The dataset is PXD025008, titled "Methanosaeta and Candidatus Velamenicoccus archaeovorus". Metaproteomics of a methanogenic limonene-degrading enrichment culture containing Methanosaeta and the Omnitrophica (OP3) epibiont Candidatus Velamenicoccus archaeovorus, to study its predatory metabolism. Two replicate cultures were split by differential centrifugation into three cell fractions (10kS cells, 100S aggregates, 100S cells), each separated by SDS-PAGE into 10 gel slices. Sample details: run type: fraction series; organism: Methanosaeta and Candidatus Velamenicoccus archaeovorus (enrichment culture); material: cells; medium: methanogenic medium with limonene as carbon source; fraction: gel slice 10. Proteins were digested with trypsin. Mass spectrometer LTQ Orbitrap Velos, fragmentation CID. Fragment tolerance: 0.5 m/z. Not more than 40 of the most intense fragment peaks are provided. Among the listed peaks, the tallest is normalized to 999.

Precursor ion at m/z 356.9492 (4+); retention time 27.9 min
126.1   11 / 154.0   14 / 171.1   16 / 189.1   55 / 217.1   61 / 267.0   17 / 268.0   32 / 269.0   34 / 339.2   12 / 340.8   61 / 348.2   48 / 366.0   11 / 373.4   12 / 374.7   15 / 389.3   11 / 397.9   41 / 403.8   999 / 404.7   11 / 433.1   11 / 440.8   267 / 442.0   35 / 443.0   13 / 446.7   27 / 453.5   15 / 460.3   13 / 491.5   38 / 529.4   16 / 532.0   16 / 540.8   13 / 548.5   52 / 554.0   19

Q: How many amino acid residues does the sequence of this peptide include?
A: Its length is 12 residues.

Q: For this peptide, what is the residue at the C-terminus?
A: Lysine, K.

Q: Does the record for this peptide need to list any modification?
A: No.

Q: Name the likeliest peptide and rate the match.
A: SELNVHKDLLEK, probability 99%

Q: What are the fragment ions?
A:
| m/z | ion |
|---|---|
| 403.8 | y10^3+ |
| 440.8 | y11-H2O^3+ |
| 340.8 | b6^2+ |
| 217.1 | b2 |
| 189.1 | a2 |
| 548.5 | y9^2+ |
| 491.5 | y8^2+ |
| 446.7 | y11^3+ |

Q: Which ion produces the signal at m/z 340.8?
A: At m/z 340.8 the ion is b6^2+, which denotes the first 6 residues (SELNVH), charge 2+.

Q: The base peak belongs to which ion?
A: The peak at m/z 403.8 is y10^3+: the last 10 residues (LNVHKDLLEK), charge 3+.